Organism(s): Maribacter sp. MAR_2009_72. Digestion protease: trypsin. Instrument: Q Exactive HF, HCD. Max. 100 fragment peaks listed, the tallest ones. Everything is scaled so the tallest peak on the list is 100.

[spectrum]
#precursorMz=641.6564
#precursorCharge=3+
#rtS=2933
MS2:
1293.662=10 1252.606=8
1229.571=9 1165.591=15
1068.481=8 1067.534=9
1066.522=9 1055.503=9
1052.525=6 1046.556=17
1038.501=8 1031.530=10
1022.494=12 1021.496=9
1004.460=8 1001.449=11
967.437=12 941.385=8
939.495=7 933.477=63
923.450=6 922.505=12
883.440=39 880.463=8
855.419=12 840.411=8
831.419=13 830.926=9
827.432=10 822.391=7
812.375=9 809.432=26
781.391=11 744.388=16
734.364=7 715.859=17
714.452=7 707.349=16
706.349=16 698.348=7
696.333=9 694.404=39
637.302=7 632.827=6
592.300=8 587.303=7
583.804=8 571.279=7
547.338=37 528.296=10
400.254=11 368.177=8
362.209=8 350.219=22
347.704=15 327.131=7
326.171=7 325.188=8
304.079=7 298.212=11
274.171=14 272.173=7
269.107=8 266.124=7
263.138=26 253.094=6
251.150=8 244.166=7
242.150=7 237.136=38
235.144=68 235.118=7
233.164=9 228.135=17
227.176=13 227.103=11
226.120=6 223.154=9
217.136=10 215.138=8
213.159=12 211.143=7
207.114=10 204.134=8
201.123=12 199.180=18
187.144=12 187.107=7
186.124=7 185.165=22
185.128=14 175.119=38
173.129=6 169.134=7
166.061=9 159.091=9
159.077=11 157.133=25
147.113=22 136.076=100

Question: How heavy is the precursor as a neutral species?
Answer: A neutral mass of 1921.947 Da follows from (m/z − 1.00728) × 3.

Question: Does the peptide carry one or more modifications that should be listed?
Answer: No modification to report.

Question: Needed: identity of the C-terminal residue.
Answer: R = arginine.

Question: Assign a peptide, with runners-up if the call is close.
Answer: YVVMHQNELDFPFKR
Reliability: 0.99

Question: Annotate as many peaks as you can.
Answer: 136.076 [immonium Y], 175.119 [y1], 235.144 [a2], 263.138 [b2], 274.171 [y4^2], 347.704 [y5^2], 362.209 [b3], 368.177 [VMH internal], 547.338 [y4], 587.303 [y14^3], 694.404 [y5], 707.349 [y11-NH3^2], 715.859 [y11^2], 781.391 [y12^2], 809.432 [y6], 822.391 [y13-NH3^2], 830.926 [y13^2], 880.463 [y14^2], 922.505 [y7], 1001.449 [b8], 1165.591 [y9], 1229.571 [b10], 1293.662 [y10]